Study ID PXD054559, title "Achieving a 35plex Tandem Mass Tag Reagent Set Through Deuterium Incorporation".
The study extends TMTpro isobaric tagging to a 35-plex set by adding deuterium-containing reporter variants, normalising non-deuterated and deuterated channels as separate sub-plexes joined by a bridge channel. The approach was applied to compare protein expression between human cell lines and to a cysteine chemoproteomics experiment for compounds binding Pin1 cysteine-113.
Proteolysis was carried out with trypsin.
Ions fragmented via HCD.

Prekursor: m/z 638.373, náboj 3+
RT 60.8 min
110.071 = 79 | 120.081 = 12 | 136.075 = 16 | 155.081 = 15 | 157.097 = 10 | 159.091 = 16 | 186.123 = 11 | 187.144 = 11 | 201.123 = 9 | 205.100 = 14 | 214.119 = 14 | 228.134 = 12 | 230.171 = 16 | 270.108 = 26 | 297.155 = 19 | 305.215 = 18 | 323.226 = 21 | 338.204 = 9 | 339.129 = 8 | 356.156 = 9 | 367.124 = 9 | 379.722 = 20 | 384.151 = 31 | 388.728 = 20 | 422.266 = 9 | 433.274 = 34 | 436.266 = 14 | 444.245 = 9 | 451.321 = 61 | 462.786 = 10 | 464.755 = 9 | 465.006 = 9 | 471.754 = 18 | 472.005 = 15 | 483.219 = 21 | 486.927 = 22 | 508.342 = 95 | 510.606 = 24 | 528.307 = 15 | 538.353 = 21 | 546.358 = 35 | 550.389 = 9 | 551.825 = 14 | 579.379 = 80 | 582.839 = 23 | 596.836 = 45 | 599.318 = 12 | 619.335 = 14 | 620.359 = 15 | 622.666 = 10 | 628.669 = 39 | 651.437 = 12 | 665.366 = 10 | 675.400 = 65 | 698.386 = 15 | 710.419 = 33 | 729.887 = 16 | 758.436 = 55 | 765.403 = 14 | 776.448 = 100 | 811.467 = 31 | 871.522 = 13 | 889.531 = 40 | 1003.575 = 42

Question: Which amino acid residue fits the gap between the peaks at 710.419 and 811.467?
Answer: Gap of 101.048 observed, consistent with residue mass 101.048 for threonine (T).

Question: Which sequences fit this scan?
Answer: [TMTpro]-QLETINVTMAGK[TMTpro] (confidence 99%)

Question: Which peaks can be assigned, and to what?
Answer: 451.321 [y1] | 508.342 [y2] | 579.379 [y3] | 710.419 [y4] | 811.467 [y5] | 433.274 [b1] | 546.358 [b2] | 675.400 [b3] | 776.448 [b4] | 889.531 [b5] | 1003.575 [b6] | 758.436 [b4-H2O] | 871.522 [b5-H2O] | 186.123 [int. NV-CO] | 201.123 [int. VT] | 214.119 [int. NV] | 228.134 [int. IN] | 305.215 [cleaved tag]

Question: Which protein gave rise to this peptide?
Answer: ATP-dependent DNA helicase Q1 (RECQL, P46063), residues 96 to 107.

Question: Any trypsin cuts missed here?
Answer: No, none.

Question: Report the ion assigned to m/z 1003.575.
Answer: Ion: b6. m/z: 1003.575. Corresponds to the first 6 residues (QLETIN), charge 1+.